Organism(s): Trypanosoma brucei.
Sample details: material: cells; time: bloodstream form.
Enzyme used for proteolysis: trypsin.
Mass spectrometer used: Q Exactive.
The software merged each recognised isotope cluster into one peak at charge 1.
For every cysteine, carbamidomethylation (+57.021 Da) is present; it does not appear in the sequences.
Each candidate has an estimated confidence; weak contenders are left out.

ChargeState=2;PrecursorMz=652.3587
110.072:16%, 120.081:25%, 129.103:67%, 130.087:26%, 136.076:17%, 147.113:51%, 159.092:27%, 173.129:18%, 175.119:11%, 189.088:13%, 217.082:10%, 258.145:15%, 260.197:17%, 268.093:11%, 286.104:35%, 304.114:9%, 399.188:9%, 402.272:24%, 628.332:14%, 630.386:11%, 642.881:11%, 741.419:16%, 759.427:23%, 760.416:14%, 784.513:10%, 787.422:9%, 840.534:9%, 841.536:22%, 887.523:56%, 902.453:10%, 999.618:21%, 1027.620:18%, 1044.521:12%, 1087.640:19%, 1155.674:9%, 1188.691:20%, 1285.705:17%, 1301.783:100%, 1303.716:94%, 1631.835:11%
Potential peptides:
1) DTSIKEIDAALK (confidence 99%)
Mods: none | Molecular formula: C56H98N14O21 | Monoisotopic mass: 1302.7031 Da | Bonds covered: 10 of 11 | Observed mass: 1302.703 Da | Stretches of unproven order: none
Assigned peaks:
y1-H2O+ 129.103
y1-NH3+ 130.087
y1+ 147.113
a2+ 189.088
b2+ 217.082
int KE 258.145
y2+ 260.197
b3-H2O+ 286.104
b3+ 304.114
b4-H2O+ 399.188
y4+ 402.272
y6+ 630.386
y7-H2O+ 741.419
y7+ 759.427
b7+ 787.422
y8+ 887.523
b8+ 902.453
b10+ 1044.521
y10+ 1087.640
y11+ 1188.691
prec+ 1303.716